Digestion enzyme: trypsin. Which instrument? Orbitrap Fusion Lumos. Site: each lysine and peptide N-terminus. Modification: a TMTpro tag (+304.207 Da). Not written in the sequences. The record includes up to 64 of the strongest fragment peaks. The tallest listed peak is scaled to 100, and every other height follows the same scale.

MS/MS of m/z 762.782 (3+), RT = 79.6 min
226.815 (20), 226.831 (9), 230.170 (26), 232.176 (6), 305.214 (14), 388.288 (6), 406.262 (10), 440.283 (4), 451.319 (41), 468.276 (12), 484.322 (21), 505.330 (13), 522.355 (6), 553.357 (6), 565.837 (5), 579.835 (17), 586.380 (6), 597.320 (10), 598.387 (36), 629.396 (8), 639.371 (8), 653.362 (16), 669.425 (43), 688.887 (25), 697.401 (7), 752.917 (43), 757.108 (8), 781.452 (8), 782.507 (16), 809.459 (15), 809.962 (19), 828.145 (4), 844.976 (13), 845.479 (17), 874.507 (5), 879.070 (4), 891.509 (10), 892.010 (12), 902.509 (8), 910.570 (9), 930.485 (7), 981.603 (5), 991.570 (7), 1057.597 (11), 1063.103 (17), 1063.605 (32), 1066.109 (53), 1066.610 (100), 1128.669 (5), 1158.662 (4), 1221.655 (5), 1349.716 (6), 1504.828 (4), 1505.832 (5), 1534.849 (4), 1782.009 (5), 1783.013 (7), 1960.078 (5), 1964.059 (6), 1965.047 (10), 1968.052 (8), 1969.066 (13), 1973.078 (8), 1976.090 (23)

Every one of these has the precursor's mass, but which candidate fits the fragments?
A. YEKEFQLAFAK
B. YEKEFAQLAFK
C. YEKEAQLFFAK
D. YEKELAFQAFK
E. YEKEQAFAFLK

Pick B, YEKEFAQLAFK. Matched b and y ion counts: 11 for A, 16 for B, 9 for C, 10 for D and 9 for E.

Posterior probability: 0.99
Ions assigned:
- b7(2+), 752.917
- y3, 669.425
- y1, 451.319
- y2, 598.387
- b6(2+), 688.887
- b8(2+) M+1, 809.962
- b9(2+) M+1, 845.479
- b4(2+), 579.835
- y4, 782.507
- b8(2+), 809.459
- whole tag, 305.214
- b9(2+), 844.976
- b1, 468.276
- b2, 597.320
- y5, 910.570
- precursor-17(3+), 757.108
- y7, 1128.669
- b7 M+1, 1505.832
- y6, 981.603
- b4, 1158.662
- b7, 1504.828
- a1, 440.283